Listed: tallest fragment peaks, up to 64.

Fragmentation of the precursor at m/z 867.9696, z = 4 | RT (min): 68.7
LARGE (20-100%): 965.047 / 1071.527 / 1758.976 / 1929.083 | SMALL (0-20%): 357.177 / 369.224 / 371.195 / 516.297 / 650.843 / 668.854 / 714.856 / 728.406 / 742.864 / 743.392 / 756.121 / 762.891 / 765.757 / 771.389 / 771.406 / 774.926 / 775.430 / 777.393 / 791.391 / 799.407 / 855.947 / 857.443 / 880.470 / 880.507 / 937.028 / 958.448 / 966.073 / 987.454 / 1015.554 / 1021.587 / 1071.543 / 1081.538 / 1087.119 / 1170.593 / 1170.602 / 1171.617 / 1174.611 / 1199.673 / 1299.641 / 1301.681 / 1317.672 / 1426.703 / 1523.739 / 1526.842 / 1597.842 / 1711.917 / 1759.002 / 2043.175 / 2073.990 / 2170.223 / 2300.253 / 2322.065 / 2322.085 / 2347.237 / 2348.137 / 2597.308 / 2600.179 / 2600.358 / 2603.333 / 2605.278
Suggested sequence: KGSEINVDDIVEQLGLPLFVKPNQSGSSLGISK
Confidence in the match: 90%
Molecular formula: C153H254N40O51; Monoisotopic mass: 3467.8512 Da; Precursor mass error: -0.5 ppm; Matched intensity: 51%; Protein: D-alanine--D-alanine ligase (ddl, A0A3M7LDL0); Protein positions: 140-172; Protein's organism: Chryseobacterium nematophagum; Order not fixed by the main ion series: K1-D9, P17-L18, F19-K21, P22-K33
Fragment assignments: 1174.61 = y12 | 774.93 = y15(2+) | 1758.98 = y17 | 1929.08 = y19 | 965.05 = y19(2+) | 1021.59 = y20(2+) | 2170.22 = y21 | 1199.67 = y23(2+) | 958.45 = b9 | 1071.53 = b10 | 1170.60 = b11 | 1299.64 = b12 | 799.41 = b15(2+) | 855.95 = b16(2+) | 765.76 = b21(3+) | 357.18 = internal EIN | 371.20 = internal EQL

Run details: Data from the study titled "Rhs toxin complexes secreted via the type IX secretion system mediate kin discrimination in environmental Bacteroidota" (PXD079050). Source organism: Chryseobacterium nematophagum. Sample conditions: material: culture supernatant (secreted proteins); time: overnight culture; extract: TCA precipitation. Protein digestion was performed with trypsin. Run on timsTOF HT.